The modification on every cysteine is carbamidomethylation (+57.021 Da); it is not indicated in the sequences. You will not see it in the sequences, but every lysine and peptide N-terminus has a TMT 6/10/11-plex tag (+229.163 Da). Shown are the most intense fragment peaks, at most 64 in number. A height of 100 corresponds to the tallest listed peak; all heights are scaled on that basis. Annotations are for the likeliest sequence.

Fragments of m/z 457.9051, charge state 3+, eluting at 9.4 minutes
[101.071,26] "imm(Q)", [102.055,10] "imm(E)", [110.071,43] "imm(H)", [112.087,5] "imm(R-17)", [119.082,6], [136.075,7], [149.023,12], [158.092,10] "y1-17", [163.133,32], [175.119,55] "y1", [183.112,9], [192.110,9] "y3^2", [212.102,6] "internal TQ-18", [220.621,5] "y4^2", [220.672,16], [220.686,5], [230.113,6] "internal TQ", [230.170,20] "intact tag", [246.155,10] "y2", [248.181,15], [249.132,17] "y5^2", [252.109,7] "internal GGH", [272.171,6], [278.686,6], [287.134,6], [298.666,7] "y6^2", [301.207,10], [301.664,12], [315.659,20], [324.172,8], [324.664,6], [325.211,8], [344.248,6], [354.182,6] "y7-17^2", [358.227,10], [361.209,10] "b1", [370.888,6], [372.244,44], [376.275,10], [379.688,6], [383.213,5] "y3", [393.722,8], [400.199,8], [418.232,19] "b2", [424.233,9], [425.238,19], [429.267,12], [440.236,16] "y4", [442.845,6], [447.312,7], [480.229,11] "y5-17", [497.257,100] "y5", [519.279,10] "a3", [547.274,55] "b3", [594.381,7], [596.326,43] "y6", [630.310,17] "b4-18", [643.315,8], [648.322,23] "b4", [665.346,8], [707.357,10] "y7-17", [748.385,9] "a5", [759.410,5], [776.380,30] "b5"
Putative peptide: MGETQVGGHAR (99%)
Modifications: only the fixed ones | Calculated monoisotopic mass: 1370.6928 Da | Matched intensity: 62% | Cleavages seen: 10 of 10 | From protein: Protein RecA (recA, A0ABX6NL52) | Location: 165-175 | Taxon: Oceanidesulfovibrio marinus | Cleavage: one end was not made by the enzyme | Residues the ladder does not order: none

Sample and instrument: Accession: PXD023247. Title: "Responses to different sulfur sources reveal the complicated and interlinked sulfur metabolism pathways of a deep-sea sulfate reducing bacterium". The sample was taken from Oceanidesulfovibrio marinus. The sample: run type: fraction series; strain: CS1; material: cells. Proteolysis was carried out with trypsin. Peptides were fragmented with HCD and the spectra were recorded on Q Exactive Plus.